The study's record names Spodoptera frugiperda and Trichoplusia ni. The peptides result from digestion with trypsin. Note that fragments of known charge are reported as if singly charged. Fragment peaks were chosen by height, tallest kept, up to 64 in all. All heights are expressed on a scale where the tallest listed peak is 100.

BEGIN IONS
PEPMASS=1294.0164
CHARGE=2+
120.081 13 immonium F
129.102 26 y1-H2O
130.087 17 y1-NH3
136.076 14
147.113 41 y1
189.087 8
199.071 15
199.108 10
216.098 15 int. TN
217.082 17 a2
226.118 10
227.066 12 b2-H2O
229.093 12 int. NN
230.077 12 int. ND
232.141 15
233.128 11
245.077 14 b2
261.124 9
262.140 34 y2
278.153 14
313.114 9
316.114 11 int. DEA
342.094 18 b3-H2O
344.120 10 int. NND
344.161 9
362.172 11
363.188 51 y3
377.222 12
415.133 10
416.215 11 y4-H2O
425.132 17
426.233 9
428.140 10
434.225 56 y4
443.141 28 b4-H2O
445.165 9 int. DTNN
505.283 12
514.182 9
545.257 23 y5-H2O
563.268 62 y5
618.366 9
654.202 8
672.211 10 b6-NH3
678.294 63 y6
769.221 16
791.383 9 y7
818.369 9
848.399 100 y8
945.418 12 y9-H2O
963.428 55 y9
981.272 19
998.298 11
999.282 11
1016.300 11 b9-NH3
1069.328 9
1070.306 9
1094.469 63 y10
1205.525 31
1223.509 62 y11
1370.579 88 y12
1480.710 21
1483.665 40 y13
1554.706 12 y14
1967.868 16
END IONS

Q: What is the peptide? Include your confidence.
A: EDDTNNDNDALFEMDGLDEATDK
Confidence: confident, 99%

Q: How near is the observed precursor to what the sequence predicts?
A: -0.2 ppm, based on a calculated m/z of 1294.0167.

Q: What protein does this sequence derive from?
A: phosphatidate phosphatase (LOC118271232, A0A9R0DXL6, Spodoptera frugiperda), residues 164 to 186; number of other genes with the same peptide: 1.

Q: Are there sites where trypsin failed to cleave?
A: None.